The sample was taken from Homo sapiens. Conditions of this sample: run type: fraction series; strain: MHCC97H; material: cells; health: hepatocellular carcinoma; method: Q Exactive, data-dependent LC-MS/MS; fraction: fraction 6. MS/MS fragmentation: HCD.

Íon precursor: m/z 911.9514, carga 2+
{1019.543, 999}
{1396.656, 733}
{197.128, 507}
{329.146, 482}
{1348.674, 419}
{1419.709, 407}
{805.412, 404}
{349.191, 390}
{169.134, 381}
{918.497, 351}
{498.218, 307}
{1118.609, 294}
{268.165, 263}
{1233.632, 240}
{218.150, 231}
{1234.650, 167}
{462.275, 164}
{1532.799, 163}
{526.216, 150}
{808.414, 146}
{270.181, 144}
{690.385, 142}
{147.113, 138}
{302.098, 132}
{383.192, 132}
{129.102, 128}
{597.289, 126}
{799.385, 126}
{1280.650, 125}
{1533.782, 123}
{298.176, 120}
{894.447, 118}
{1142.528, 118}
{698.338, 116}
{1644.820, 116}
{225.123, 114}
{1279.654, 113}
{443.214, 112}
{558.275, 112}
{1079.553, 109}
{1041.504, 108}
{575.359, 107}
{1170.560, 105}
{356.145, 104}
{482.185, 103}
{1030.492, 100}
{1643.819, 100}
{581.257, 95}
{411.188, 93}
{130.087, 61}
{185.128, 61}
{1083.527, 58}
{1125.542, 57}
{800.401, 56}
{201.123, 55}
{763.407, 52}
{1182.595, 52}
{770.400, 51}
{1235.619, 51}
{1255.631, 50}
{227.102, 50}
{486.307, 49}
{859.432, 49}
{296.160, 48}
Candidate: [+42.0106]-M[+15.9949]TLADDVTLDDLIMAK (90%)
Modifications: acetylation on the N-terminus and oxidation on M1; Elemental formula: C77H131N17O29S2; Precursor mass error: +7.8 ppm; Explained intensity: 45%; Protein match: 26S proteasome regulatory subunit 4 (PSMC1, P62191); Protein positions: 372-387; Species: Homo sapiens
Identified fragments: y_1-H2O = 129.102, y_1-NH3 = 130.087, y_1 = 147.113, LA internal = 185.128, y_2-NH3 = 201.123, y_2 = 218.150, b_2-CH4SO = 227.102, ADD internal = 302.098, y_3 = 349.191, y_4 = 462.275, y_5 = 575.359, y_6 = 690.385, y_7 = 805.412, y_15-H2O²⁺ = 808.414, y_8 = 918.497, y_9 = 1019.543, y_10 = 1118.609, y_11 = 1233.632, y_12 = 1348.674, y_13 = 1419.709, y_14 = 1532.799